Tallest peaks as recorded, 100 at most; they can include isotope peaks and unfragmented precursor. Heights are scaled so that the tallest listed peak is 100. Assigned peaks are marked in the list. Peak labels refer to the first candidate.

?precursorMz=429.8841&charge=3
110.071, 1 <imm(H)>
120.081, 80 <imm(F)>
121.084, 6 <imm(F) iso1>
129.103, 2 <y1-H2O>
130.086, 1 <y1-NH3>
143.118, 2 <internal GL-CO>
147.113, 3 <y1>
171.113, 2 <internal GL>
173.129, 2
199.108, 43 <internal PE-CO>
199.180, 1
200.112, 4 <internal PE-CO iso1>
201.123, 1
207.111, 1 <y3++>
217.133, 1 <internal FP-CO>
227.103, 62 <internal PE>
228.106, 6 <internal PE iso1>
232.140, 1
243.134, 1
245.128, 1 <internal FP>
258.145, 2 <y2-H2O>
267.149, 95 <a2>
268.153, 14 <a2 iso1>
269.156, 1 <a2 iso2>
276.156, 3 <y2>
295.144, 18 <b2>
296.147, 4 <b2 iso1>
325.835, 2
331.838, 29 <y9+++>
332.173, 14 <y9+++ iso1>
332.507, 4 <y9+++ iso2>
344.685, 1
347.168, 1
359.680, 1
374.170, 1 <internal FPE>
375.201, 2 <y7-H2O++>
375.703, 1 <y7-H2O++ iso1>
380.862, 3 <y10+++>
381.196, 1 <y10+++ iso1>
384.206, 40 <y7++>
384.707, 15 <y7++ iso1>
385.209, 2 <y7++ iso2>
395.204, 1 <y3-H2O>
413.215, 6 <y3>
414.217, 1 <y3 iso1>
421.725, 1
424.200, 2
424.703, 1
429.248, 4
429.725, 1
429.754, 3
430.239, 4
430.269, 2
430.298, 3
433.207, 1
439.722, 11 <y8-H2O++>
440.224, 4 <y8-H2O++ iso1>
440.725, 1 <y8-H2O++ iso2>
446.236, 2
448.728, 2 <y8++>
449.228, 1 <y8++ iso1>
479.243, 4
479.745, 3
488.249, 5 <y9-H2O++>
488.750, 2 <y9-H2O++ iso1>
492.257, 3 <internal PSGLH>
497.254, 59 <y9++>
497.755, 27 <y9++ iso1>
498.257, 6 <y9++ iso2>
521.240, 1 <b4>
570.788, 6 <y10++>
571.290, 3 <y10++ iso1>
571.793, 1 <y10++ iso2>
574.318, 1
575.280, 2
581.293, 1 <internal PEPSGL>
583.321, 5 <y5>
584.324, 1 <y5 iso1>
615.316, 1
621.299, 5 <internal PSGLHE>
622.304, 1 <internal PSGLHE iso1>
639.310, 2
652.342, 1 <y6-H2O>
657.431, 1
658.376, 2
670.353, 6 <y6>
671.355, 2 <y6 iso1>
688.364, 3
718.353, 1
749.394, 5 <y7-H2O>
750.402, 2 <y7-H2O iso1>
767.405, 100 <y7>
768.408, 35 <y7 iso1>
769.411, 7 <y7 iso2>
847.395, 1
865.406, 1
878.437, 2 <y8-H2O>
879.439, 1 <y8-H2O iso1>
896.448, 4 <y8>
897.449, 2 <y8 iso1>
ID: FFPEPSGLHEK
Confidence: 99%
Mods: none
Molecular formula: C61H86N14O17
Bonds covered: 9 of 10
Observed mass: 1286.630 Da

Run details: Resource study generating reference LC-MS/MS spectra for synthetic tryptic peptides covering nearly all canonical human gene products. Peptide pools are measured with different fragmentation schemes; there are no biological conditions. Fragmentation by HCD. Sample: chemically synthesised peptides.